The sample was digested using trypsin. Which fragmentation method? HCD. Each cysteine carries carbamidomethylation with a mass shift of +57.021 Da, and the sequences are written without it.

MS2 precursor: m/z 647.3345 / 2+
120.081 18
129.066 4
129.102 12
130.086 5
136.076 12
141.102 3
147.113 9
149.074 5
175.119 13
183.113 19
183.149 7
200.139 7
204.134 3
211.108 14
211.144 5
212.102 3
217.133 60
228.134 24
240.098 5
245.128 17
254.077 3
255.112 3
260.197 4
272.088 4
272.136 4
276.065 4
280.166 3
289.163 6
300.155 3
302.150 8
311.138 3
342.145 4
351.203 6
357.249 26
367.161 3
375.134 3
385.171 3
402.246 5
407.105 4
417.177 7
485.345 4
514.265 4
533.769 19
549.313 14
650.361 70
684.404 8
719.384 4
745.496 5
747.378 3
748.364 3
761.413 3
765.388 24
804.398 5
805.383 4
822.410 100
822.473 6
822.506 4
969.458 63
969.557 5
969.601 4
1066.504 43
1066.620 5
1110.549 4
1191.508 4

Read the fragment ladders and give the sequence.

Neutral mass 1292.654 Da (precursor m/z 647.3345, 2+).

y series, reading in from the C-terminus, initial value water plus a proton (19.018):
y1 175.119: +156.101 = R
y2 289.163: +114.044 = N
y3 402.246: +113.083 = L/I
y4 549.313: +147.067 = F
y5 650.361: +101.048 = T
y6 765.388: +115.027 = a gap consistent with D
y7 822.410: +57.022 = G
Intact peptide (MH+) less the final y ion: 471.25 = unidentified residues

Combined: [471.25 Da]G[115.027 Da]TFLNR. These steps give only the mass of each gap. I and L are not distinguished.

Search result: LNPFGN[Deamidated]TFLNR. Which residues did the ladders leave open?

471.25: LNPF, 471.248 by calculation
115.027: N[Deamidated], 115.027 by calculation
The peptide's calculated mass is 1292.651 Da.

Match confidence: very strong, 99%
Marked peaks:
y7: 822.410
y5: 650.361
PF-CO internal: 217.133
y6: 765.388
b2: 228.134
y9++: 533.769
imm F: 120.081
PF internal: 245.128
b2-NH3: 211.108
y4: 549.313
y1: 175.119
PFG internal: 302.150
a2: 200.139
PFGN[Deamidated] internal: 417.177
y2: 289.163
y3: 402.246
y7-H2O: 804.398
y2-NH3: 272.136
y7-NH3: 805.383
y6-NH3: 748.364
NP internal: 212.102
y6-H2O: 747.378